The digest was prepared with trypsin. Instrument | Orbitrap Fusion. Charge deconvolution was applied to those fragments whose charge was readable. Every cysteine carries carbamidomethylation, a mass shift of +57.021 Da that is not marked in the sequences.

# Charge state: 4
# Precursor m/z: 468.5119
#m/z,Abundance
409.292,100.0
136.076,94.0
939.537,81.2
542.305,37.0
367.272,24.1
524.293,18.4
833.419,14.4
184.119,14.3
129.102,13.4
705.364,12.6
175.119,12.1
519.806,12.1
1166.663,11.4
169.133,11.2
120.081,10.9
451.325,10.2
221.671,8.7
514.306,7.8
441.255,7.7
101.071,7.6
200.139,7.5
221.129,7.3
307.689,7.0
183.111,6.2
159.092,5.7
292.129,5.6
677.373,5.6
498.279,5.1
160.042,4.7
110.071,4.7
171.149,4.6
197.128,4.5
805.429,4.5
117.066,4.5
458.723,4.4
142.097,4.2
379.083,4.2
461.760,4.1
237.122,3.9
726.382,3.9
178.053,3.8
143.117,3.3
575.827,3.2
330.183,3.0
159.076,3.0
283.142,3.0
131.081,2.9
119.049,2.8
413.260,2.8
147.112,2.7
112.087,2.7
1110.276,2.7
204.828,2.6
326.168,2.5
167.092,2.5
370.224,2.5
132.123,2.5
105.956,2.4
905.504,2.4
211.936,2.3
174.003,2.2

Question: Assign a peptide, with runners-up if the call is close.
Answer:
1) RVGGATYQVPVEVRPSR (99%)

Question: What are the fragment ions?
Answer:
  175.119 y(1)
  307.689 y(5)++
  939.537 y(8)
  519.806 y(9)++
  1166.663 y(10)
  370.224 b(4)
  441.255 b(5)
  221.129 b(5)++
  542.305 b(6)
  705.364 b(7)
  833.419 b(8)
  805.429 b(15)++
  498.279 y(4)-NH3
  726.382 y(6)-NH3
  461.760 y(8)-NH3++
  120.081 b(2)-NH3++
  524.293 b(6)-H2O
  413.260 a(5)
  514.306 a(6)
  677.373 a(7)
  169.133 int. VP-CO
  197.128 int. VP
  292.129 int. YQ
  326.168 int. PVE
  101.071 Q immonium
  112.087 R-NH3 immonium
  136.076 Y immonium